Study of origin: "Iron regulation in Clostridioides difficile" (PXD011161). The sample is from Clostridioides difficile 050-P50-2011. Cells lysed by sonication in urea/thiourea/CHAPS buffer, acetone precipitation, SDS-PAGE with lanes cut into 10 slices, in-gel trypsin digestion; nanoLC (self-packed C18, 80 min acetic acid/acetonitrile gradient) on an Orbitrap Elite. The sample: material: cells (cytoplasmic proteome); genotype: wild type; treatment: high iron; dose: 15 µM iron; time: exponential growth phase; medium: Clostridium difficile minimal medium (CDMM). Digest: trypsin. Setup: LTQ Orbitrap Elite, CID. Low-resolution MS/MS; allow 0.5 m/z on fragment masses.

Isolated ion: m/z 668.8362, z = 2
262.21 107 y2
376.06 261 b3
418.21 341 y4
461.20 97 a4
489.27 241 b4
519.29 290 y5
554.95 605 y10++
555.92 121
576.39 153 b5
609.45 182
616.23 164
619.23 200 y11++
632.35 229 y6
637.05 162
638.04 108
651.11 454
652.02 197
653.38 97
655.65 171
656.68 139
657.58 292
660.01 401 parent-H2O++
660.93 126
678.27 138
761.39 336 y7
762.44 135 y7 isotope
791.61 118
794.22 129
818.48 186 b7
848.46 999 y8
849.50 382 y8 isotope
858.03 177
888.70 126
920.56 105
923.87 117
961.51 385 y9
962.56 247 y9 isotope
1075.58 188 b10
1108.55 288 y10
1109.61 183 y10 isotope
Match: VEM[+15.9949]ISEITGVDK
Match probability: 99%
PTMs: oxidation on M3
Formula: C56H97N13O22S
Calculated monoisotopic mass: 1335.6592 Da
Cleavages seen: 9 of 11
Residues the ladder does not order: G9-V10, D11-K12